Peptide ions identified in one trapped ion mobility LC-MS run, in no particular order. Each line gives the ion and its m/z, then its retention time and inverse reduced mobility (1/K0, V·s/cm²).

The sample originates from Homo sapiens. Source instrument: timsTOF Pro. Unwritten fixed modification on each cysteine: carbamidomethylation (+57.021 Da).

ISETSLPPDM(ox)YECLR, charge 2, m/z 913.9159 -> 1/K0 1.087, RT 54.1 min
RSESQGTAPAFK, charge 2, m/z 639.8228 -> 1/K0 0.931, RT 17.0 min
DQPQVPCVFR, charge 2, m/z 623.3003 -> 1/K0 0.912, RT 55.3 min
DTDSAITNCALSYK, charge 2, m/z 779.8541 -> 1/K0 1.015, RT 50.5 min
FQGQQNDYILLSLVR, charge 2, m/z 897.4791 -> 1/K0 1.096, RT 86.4 min
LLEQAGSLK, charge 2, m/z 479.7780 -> 1/K0 0.823, RT 35.2 min
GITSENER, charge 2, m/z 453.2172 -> 1/K0 0.787, RT 8.1 min
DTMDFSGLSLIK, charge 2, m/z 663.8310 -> 1/K0 0.952, RT 82.0 min
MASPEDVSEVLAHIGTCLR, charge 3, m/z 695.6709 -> 1/K0 0.958, RT 88.4 min
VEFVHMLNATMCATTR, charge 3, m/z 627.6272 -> 1/K0 0.902, RT 65.1 min
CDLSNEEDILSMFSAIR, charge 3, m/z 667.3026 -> 1/K0 0.923, RT 101.6 min
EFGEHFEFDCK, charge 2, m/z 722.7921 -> 1/K0 0.988, RT 48.3 min
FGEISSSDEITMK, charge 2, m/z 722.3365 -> 1/K0 0.984, RT 51.5 min
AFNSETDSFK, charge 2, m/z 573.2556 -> 1/K0 0.877, RT 33.0 min
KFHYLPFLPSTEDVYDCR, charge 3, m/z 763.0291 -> 1/K0 0.922, RT 70.6 min
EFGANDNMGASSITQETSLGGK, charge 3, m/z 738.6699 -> 1/K0 0.998, RT 57.0 min
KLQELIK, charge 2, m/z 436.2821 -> 1/K0 0.816, RT 25.4 min
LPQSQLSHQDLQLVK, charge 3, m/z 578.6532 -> 1/K0 0.859, RT 47.4 min
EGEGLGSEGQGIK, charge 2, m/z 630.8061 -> 1/K0 0.905, RT 29.2 min
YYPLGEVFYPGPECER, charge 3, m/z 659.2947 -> 1/K0 0.867, RT 75.9 min
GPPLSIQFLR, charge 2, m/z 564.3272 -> 1/K0 0.885, RT 70.4 min
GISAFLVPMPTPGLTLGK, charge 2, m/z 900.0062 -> 1/K0 1.119, RT 97.6 min
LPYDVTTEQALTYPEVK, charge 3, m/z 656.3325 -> 1/K0 0.940, RT 68.4 min
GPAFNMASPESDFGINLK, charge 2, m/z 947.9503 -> 1/K0 1.142, RT 79.1 min
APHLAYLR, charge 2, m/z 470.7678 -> 1/K0 0.835, RT 31.9 min
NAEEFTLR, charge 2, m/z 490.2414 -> 1/K0 0.822, RT 37.8 min
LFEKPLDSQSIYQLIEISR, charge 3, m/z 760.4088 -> 1/K0 0.920, RT 89.2 min
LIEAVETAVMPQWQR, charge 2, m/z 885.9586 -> 1/K0 1.105, RT 74.6 min
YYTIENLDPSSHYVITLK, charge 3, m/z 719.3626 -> 1/K0 0.924, RT 73.4 min
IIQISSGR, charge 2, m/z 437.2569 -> 1/K0 0.796, RT 29.3 min
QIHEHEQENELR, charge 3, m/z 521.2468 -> 1/K0 0.824, RT 14.5 min
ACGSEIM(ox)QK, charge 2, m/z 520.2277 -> 1/K0 0.837, RT 8.9 min
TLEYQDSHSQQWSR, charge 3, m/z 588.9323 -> 1/K0 0.822, RT 31.6 min
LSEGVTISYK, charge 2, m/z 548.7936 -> 1/K0 0.875, RT 41.5 min
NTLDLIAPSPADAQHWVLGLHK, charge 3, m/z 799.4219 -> 1/K0 0.982, RT 80.9 min
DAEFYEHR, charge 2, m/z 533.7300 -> 1/K0 0.845, RT 23.8 min
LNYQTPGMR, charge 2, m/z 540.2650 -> 1/K0 0.852, RT 34.5 min
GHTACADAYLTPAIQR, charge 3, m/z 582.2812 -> 1/K0 0.870, RT 42.3 min
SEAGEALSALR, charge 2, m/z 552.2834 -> 1/K0 0.861, RT 43.6 min
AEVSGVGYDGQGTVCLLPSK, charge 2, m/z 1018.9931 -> 1/K0 1.171, RT 62.7 min
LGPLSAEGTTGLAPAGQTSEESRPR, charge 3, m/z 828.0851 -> 1/K0 0.960, RT 49.0 min
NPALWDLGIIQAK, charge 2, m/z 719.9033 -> 1/K0 1.016, RT 82.6 min
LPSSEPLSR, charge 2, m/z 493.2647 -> 1/K0 0.849, RT 30.6 min
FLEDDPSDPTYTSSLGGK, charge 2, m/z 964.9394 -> 1/K0 1.121, RT 55.6 min
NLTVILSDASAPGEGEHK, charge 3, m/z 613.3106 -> 1/K0 0.897, RT 52.8 min
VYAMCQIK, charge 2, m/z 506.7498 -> 1/K0 0.841, RT 34.5 min
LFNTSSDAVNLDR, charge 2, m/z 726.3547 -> 1/K0 1.012, RT 50.8 min
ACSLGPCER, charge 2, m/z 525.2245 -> 1/K0 0.842, RT 21.3 min
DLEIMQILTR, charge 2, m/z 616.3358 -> 1/K0 0.902, RT 91.1 min
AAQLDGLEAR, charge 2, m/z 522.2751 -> 1/K0 0.877, RT 34.5 min
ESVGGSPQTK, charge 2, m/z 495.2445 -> 1/K0 0.799, RT 8.6 min